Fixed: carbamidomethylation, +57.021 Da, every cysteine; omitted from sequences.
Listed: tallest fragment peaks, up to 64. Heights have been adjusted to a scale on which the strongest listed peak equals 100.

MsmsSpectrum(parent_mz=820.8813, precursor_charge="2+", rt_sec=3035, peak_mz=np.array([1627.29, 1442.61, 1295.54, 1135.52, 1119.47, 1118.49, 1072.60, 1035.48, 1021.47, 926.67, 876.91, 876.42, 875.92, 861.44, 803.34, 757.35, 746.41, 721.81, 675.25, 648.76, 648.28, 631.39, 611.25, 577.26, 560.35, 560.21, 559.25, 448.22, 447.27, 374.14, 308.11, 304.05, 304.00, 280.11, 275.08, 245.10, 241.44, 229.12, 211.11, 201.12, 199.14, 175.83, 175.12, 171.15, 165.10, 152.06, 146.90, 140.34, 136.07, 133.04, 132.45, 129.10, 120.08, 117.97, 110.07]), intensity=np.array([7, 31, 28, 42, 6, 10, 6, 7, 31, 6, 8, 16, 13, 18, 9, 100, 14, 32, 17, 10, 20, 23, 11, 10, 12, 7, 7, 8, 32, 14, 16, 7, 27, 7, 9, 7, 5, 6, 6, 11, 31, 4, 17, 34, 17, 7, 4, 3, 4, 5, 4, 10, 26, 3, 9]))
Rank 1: VVFCNCDDAIGSKR
Chance of being right: 0.99
Lower-ranked matches: n/a
Modifications: only the fixed ones; Precursor mass error: +2.1 ppm; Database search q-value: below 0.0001; Precursor neutral mass: 1639.748 Da
Fragment assignments: [(120.08, "F immonium"), (133.04, "C(cam) immonium"), (171.15, "a(2)"), (175.12, "y(1)"), (199.14, "b(2)"), (275.08, "int(CN)"), (280.11, "int(FC-28)"), (308.11, "int(FC)"), (447.27, "y(4)"), (559.25, "y(10)-18(2+)"), (560.35, "y(5)"), (631.39, "y(6)"), (648.28, "y(11)(2+)"), (721.81, "y(12)(2+)"), (746.41, "y(7)"), (861.44, "y(8)"), (1021.47, "y(9)"), (1118.49, "y(10)-17"), (1135.52, "y(10)"), (1295.54, "y(11)"), (1442.61, "y(12)")]

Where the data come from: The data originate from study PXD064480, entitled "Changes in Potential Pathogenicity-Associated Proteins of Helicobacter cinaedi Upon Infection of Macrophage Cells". Species sampled: Helicobacter cinaedi CCUG 18818 = ATCC BAA-847. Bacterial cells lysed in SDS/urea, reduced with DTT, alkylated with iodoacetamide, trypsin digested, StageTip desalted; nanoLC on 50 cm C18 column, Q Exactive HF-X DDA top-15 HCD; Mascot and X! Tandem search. Experimental condition: strain: ATCC BAA-847. The proteins were cleaved with trypsin.